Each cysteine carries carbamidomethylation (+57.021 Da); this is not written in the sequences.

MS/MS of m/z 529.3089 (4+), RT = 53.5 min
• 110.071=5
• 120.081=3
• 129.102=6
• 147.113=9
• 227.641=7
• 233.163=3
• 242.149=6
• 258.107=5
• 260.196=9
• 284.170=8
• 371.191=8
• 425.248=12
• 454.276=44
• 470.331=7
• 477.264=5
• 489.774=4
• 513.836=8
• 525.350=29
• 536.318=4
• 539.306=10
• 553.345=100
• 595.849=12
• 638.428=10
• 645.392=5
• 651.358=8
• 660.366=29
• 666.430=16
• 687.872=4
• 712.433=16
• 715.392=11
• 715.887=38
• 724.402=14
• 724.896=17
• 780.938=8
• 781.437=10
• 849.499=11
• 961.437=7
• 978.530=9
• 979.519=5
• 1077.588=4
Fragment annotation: 147.113 (y1), 260.196 (y2), 470.331 (y4), 712.433 (y7), 849.499 (y8), 425.248 (y8++), 978.530 (y9), 489.774 (y9++), 1077.588 (y10), 539.306 (y10++), 595.849 (y11++), 660.366 (y12++), 724.402 (y13++), 780.938 (y14++), 129.102 (y1-H2O), 651.358 (y12-H2O++), 715.392 (y13-H2O++), 715.887 (y13-NH3++), 536.318 (b5-H2O), 242.149 (int. IQ), 258.107 (int. QE), 371.191 (int. IQE), 110.071 (imm(H)), 781.437 (y14++ M+1)
Sequences that fit: {"[Acetyl]-KNLGVIQELVEHGANPLLK": "90%"}
Molecular formula: C95H160N26O28
Calculated monoisotopic mass: 2113.1895 Da
Share of listed intensity explained: 49%
Bond coverage: 11 of 18
Organism: Homo sapiens
Observed mass: 2113.206 Da
Order not shown by the fragments: K1-V5, G13-N15, P16-L17

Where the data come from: The biological source of the sample is Homo sapiens. Protease for the digest: trypsin. The data were collected using HCD fragmentation.